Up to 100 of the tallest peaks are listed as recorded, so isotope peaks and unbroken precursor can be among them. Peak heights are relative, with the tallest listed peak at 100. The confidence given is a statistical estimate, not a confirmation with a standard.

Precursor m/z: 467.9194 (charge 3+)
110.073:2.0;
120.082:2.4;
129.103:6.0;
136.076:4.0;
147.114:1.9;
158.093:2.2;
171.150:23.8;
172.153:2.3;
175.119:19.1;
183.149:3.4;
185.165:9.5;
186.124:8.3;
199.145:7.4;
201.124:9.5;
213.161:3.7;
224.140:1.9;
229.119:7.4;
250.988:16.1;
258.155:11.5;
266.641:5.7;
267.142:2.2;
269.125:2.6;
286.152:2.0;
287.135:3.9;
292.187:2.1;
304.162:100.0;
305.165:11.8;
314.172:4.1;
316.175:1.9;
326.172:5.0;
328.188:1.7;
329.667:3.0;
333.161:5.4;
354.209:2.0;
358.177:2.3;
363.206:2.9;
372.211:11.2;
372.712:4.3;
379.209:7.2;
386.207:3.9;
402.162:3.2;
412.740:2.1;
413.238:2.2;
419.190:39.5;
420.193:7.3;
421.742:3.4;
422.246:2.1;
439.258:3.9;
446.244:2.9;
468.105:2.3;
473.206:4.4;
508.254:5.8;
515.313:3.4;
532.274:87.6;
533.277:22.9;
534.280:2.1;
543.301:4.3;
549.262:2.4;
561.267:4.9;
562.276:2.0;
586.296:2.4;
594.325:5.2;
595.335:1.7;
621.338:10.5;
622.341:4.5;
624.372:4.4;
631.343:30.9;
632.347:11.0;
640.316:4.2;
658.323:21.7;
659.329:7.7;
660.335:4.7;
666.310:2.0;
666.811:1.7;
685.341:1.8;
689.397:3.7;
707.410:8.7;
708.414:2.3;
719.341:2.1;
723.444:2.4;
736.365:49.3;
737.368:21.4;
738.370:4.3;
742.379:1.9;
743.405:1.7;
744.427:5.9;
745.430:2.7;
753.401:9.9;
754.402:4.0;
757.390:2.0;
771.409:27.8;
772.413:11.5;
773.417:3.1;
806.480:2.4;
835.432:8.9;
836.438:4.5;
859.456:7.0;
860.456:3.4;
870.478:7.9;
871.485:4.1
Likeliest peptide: GKM(+15.99)PIDLVIDER (confidence 99%)
PTMs: oxidation on M3; Error: +2.2 ppm; Intensity explained: 66%; Source protein: Homeobox protein Meis2 (MEIS2, O14770); Measured neutral mass: 1400.736 Da; Order not fixed by the main ion series: G1-K2, P4-I5
Peak identities: 158.093 [y(1)-NH3]; 175.119 [y(1)]; 185.165 [internal-LV-CO]; 186.124 [b(2)]; 201.124 [internal-ID-CO]; 213.161 [internal-LV]; 229.119 [internal-ID]; 266.641 [y(4)++]; 267.142 [y(4)++ isotope]; 286.152 [y(2)-H2O]; 287.135 [y(2)-NH3]; 304.162 [y(2)]; 305.165 [y(2) isotope]; 316.175 [y(5)++]; 326.172 [internal-PID]; 328.188 [internal-DLV]; 329.667 [b(6)++]; 333.161 [b(3)]; 386.207 [b(7)++]; 402.162 [y(3)-NH3]; 419.190 [y(3)]; 420.193 [y(3) isotope]; 439.258 [internal-PIDL]; 473.206 [internal-M(+15.99)PID]; 532.274 [y(4)]; 533.277 [y(4) isotope]; 534.280 [y(4) 2nd isotope]; 543.301 [b(5)]; 594.325 [b(6)-CH4SO]; 631.343 [y(5)]; 632.347 [y(5) isotope]; 640.316 [b(6)-H2O]; 658.323 [b(6)]; 659.329 [b(6) isotope]; 660.335 [b(6) 2nd isotope]; 707.410 [b(7)-CH4SO]; 708.414 [b(7)-CH4SO isotope]; 744.427 [y(6)]; 745.430 [y(6) isotope]; 753.401 [b(7)-H2O]; 754.402 [b(7)-H2O isotope]; 771.409 [b(7)]; 772.413 [b(7) isotope]; 773.417 [b(7) 2nd isotope]; 806.480 [b(8)-CH4SO]; 859.456 [y(7)]; 860.456 [y(7) isotope]; 870.478 [b(8)]; 871.485 [b(8) isotope]

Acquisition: The specimen is from Homo sapiens. Proteins were digested with trypsin. Fragmented using HCD.